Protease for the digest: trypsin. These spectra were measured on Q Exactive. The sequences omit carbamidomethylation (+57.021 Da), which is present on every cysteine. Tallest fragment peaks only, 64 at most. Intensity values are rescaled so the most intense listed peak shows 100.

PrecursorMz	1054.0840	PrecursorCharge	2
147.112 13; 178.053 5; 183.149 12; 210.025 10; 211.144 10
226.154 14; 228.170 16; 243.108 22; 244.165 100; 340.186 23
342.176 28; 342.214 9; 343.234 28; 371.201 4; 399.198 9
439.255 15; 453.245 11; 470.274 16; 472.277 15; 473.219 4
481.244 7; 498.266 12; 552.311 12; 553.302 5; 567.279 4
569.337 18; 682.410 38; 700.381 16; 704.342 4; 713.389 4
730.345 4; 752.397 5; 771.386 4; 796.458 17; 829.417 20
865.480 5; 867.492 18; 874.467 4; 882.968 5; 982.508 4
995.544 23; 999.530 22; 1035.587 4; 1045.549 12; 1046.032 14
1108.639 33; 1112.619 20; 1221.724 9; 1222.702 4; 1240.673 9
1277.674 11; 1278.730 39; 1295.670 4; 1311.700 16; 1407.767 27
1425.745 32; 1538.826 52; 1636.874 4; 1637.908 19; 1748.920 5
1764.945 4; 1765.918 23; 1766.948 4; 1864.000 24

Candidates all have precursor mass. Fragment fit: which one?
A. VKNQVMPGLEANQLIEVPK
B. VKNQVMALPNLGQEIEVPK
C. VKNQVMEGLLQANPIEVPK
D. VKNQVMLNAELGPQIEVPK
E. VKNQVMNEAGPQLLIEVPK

Chosen: C (VKNQVMEGLLQANPIEVPK). Tally of matched b and y ions: 16 for A, 16 for B, 30 for C, 18 for D and 16 for E.

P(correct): 99%
Peaks accounted for: y2 = 244.17; y14 = 1538.83; y12 = 1278.73; y6 = 682.41; y10 = 1108.64; b13 = 1425.75; int NQV = 342.18; y3 = 343.23; y13 = 1407.77; b17 = 1864.00; int PIE = 340.19; y16 = 1765.92; y9 = 995.54; b9 = 999.53; int NQ = 243.11; b7 = 829.42; b10 = 1112.62; y15 = 1637.91; y8 = 867.49; b5 = 569.34; y7 = 796.46; b12 = 1311.70; b4 = 470.27; b6 = 700.38; b2 = 228.17; y4 = 472.28; int PIEV = 439.26; y2-H2O = 226.15; y1 = 147.11; b5-NH3 = 552.31; prec-NH3++ = 1045.55; b4-NH3 = 453.25; b2-NH3 = 211.14; y11 = 1221.72; b11 = 1240.67; b3 = 342.21; y16-NH3 = 1748.92; b16++ = 882.97; int NQVM = 473.22; b16 = 1764.95; b13++ = 713.39; b9-NH3 = 982.51; int KNQ = 371.20; b16-NH3++ = 874.47